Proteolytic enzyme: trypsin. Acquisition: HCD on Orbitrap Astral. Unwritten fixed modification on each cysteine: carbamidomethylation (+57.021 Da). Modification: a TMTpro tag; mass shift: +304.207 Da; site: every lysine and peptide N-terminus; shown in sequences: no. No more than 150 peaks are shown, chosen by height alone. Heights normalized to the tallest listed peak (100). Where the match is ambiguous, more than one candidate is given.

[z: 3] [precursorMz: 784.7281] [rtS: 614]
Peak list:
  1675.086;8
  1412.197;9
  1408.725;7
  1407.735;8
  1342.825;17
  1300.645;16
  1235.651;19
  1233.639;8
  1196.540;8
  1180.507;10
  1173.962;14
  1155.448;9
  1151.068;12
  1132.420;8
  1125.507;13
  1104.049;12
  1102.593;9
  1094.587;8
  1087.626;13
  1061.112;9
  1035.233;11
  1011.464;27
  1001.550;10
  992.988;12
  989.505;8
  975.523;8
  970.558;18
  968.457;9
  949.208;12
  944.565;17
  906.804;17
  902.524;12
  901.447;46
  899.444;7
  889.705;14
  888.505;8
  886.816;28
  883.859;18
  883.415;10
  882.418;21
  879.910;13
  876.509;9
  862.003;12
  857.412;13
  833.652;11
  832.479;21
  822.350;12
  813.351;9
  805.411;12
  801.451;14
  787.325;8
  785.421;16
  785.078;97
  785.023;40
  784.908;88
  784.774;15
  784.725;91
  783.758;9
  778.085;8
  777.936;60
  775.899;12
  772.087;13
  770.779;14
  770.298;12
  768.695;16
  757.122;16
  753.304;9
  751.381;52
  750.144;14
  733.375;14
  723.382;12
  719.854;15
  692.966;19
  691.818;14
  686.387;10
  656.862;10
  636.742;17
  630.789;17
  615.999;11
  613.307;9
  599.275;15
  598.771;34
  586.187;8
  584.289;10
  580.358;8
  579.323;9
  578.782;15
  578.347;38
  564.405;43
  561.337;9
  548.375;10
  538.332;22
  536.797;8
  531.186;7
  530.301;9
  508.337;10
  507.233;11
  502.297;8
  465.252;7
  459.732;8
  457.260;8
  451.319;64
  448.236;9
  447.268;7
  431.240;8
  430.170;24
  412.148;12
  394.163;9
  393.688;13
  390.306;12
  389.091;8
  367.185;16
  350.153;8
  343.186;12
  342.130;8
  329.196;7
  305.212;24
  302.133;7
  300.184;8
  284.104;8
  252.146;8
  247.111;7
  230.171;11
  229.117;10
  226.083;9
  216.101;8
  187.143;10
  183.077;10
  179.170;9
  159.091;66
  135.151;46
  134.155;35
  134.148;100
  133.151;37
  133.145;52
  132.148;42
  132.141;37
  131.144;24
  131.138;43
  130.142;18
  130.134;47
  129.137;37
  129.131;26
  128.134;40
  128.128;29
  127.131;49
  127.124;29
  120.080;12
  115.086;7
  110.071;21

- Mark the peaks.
  451.32: y1, 564.41: y2, 970.56: y5, 751.38: b4, 882.42: b5, 1011.46: b6, 1125.51: b7, 1196.54: b8, 857.41: y11-NH3(2+), 733.38: b4-H2O, 723.38: a4, 784.73: precursor(3+), 430.17: int(WNE), 159.09: imm W, 305.21: tag ion, 127.12: reporter ion, 127.13: reporter ion, 128.13: reporter ion, 128.13: reporter ion, 129.13: reporter ion, 129.14: reporter ion, 130.13: reporter ion, 130.14: reporter ion, 131.14: reporter ion, 131.14: reporter ion, 132.14: reporter ion, 132.15: reporter ion, 133.15: reporter ion, 133.15: reporter ion, 134.15: reporter ion, 134.16: reporter ion, 135.15: reporter ion, 883.42: b5 iso1

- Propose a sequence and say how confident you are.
  ESTEMENAWNEYLK
Reliability: 99%
Could also be: none

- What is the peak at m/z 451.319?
  The peak at m/z 451.319 is assigned to y1, which represents the last residue (K), charge 1+.

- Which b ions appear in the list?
  b4, b5, b6, b7 and b8.